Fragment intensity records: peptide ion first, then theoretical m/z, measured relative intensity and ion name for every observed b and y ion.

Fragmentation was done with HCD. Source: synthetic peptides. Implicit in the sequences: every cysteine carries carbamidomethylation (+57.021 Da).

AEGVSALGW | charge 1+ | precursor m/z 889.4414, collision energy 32
201.087 42 b2
205.097 28 y1
258.108 100 b3
262.119 80 y2
357.177 33 b4
375.203 38 y3
444.209 25 b5
446.240 9 y4
515.246 73 b6
533.272 14 y5
628.330 22 b7
685.352 8 b8
689.362 3 y7

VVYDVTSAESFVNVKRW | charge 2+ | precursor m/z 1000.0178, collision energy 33
199.144 74 b2
205.097 12 y1
477.234 62 b4
489.293 20 y3
576.303 13 b5
702.405 19 y5
801.473 17 y6
948.541 14 y7
1035.573 59 y8
1164.616 47 y9
1235.653 29 y10
1322.685 84 y11
1423.733 100 y12
1522.801 20 y13
1637.828 19 y14

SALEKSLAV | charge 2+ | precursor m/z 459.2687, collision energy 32
118.086 97 y1
159.076 100 b2
189.123 55 y2
272.160 38 b3
302.207 2 y3
308.669 1 b6²⁺
380.234 10 y7²⁺
389.239 4 y4
400.729 2 b8²⁺
401.203 17 b4
517.334 53 y5
529.298 33 b5
616.330 26 b6
646.377 63 y6
729.414 15 b7
759.461 43 y7
800.451 15 b8
830.498 3 y8

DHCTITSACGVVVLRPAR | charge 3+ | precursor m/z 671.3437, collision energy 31
175.119 10 y1
253.093 87 b2
343.209 6 y3
413.124 22 b3
455.303 1 y8²⁺
514.171 8 b4
563.829 3 y10²⁺
599.348 8 y11²⁺
642.864 18 y12²⁺
693.388 57 y13²⁺
749.930 34 y14²⁺
800.454 65 y15²⁺
810.531 1 y7
880.469 100 y16²⁺

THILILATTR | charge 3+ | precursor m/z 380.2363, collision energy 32
175.119 27 y1
189.111 1 y3²⁺
239.114 61 b2
276.167 16 y2
281.171 2 y5²⁺
346.229 2 b6²⁺
352.198 96 b3
377.214 58 y3
448.251 100 y4
465.282 75 b4
561.336 34 y5
578.366 31 b5
691.450 3 b6

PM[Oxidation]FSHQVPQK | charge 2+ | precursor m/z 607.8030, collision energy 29
147.113 18 y1
245.095 26 b2
275.171 5 y2
372.224 100 y3
422.195 6 b7²⁺
471.293 5 y4
534.750 4 b9²⁺
559.277 17 y9²⁺
616.255 4 b5
736.410 4 y6
744.313 17 b6
823.442 16 y7
843.382 58 b7
970.510 27 y8

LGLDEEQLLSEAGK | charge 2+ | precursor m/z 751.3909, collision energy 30
147.113 22 y1
171.113 38 b2
204.134 33 y2
275.171 42 y3
284.197 15 b3
399.224 31 b4
404.214 25 y4
491.246 100 y5
528.266 12 b5
604.330 67 y6
657.309 11 b6
666.338 6 y12²⁺
694.849 4 y13²⁺
717.414 50 y7
785.368 15 b7
845.473 41 y8
898.452 12 b8
974.515 79 y9
1103.558 35 y10
1218.585 71 y11
1331.669 9 y12
1388.690 21 y13

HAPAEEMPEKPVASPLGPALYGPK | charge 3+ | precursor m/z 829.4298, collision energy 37
147.113 5 y1
209.103 100 b2
244.166 13 y2
301.187 20 y3
377.193 3 b4
464.250 21 y4
506.236 4 b5
506.795 2 y10²⁺
577.334 9 y5
635.278 14 b6
648.372 2 y6
745.424 16 y7
766.319 19 b7
802.446 31 y8
860.985 2 y17²⁺
915.530 7 y9
992.414 6 b9
1012.583 36 y10
1099.615 16 y11
1139.593 2 y22²⁺
1170.652 14 y12
1269.720 3 y13
1366.773 22 y14
1494.868 2 y15
1720.963 7 y17